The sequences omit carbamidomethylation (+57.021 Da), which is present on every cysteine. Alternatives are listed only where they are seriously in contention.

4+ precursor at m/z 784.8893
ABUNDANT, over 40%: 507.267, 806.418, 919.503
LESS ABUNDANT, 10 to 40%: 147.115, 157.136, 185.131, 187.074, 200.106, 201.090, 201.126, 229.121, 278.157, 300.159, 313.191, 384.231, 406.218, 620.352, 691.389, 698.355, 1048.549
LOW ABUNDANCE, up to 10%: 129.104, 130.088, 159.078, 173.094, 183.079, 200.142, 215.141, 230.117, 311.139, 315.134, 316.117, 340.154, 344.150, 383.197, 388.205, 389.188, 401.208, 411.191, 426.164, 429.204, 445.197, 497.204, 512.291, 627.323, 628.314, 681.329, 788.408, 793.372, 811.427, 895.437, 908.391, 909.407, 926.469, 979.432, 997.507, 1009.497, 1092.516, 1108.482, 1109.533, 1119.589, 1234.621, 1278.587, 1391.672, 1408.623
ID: VNRWKEMLDKCLTDLDAEIDALTQMK, 90%
Formula: C134H222N36O44S3 | Calculated mass: 3135.5403 Da | Source protein: Tektin-2 (TEKT2, Q9UIF3) | Protein's organism: Homo sapiens | Observed mass: 3135.528 Da
Fragment annotation: y(1)-H2O = 129.104, y(1)-NH3 = 130.088, y(1) = 147.115, int(AL-CO) = 157.136, int(DA-CO) = 159.078, int(AE-CO) = 173.094, int(AE-H2O) = 183.079, int(AL) = 185.131, int(DA) = 187.074, int(AE) = 201.090, int(LD-CO) = 201.126, int(LT) = 215.141, int(LD) = 229.121, int(TQ) = 230.117, y(2) = 278.157, int(LDA) = 300.159, int(DAE) = 316.117, int(DLD) = 344.150, y(3)-H2O = 388.205, y(3)-NH3 = 389.188, int(DALT) = 401.208, y(3) = 406.218, int(LDAE) = 429.204, int(TDLD) = 445.197, y(4) = 507.267, y(5) = 620.352, y(6) = 691.389, y(7)-H2O = 788.408, y(7) = 806.418, y(8) = 919.503, b(25)^3 = 997.507, y(9) = 1048.549, y(10) = 1119.589, y(11) = 1234.621

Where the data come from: The sample material stems from Homo sapiens. The fragments were produced by HCD.